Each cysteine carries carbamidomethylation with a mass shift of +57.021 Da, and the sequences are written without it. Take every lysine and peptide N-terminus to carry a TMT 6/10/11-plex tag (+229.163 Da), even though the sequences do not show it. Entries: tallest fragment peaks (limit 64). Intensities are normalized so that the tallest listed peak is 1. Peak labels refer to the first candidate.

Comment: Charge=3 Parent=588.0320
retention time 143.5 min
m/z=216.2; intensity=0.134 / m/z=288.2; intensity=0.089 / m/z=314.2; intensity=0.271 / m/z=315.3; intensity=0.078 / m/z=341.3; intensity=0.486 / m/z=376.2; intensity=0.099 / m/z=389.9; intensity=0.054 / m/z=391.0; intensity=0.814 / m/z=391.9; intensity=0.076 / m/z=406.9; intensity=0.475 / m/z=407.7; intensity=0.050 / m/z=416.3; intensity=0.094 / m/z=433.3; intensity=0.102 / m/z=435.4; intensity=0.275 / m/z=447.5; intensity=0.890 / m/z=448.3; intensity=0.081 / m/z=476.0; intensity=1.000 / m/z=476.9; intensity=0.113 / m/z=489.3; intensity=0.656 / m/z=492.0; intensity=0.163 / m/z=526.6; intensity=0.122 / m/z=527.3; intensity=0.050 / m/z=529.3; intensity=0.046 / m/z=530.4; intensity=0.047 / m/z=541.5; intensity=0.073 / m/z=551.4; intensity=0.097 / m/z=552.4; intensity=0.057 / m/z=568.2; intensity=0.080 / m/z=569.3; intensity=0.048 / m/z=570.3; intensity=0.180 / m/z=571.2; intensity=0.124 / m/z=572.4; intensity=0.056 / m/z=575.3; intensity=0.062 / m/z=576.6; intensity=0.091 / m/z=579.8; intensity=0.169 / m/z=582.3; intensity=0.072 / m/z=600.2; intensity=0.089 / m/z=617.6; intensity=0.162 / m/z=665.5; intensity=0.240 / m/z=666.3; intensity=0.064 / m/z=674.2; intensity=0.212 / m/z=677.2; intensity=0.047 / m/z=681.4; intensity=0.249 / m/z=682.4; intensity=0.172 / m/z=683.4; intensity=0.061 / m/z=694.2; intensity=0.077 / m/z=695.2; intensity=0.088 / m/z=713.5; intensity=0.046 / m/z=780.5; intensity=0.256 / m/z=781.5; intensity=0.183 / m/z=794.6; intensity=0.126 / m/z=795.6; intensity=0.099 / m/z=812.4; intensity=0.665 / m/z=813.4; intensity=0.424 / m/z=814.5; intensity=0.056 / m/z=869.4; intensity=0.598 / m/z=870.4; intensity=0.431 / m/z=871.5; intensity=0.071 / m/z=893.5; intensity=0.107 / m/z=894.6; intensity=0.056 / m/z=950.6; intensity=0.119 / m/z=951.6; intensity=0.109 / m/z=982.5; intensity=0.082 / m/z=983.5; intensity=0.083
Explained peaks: y2 288.2, y3 416.3, y4 529.3, y5 600.2, y7 812.4, y7^2+ 406.9, y8 869.4, y8^2+ 435.4, y9 982.5, y9^2+ 492.0, y10^2+ 541.5, b4 568.2, b5 681.4, b5^2+ 341.3, b6 780.5, b6^2+ 391.0, b7 893.5, b7^2+ 447.5, b8 950.6, b8^2+ 476.0, b11^2+ 617.6, b12^2+ 674.2, b14^2+ 794.6, y7 isotope 813.4, y8 isotope 870.4, b7 isotope 894.6
Assignment: GPALLVLGPDAIQLR - 0.99
Chemical formula: C78[13C]4H141N20[15N]O21 | Error: +1.5 ppm | Bond coverage: 10 of 14 | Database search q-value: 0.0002

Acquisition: Species sampled: Homo sapiens. Sample details: strain: OCI-AML3; material: cells. The digesting enzyme was trypsin. Fragmentation used: CID. Expect fragment mass errors of up to 0.5 m/z.